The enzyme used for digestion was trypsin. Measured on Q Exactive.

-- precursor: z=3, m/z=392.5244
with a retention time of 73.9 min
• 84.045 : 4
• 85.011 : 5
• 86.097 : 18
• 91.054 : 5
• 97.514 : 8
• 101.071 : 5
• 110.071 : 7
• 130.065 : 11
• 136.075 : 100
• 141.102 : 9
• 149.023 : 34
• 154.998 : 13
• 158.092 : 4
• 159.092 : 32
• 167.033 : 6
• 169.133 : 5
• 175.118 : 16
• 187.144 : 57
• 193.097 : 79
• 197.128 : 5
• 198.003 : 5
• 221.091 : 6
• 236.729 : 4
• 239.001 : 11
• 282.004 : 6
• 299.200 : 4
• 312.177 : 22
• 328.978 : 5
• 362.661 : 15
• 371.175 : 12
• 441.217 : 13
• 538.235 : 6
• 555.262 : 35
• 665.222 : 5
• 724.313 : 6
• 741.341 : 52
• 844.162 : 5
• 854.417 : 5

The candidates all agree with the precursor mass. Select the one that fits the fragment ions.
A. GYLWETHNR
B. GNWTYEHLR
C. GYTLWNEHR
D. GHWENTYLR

Choice C, GYTLWNEHR. Tally of matched b and y ions: 2 for A, 1 for B, 8 for C and 1 for D.

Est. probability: 0.99
Fragment matches: 84.045 is immonium E-18, 86.097 is immonium L/I, 110.071 is immonium H, 136.075 is immonium Y, 158.092 is y1-17, 159.092 is immonium W, 175.118 is y1, 193.097 is a2, 221.091 is b2, 312.177 is y2, 362.661 is y5-17(2+), 371.175 is y5(2+), 441.217 is y3, 538.235 is y4-17, 555.262 is y4, 724.313 is y5-17, 741.341 is y5, 854.417 is y6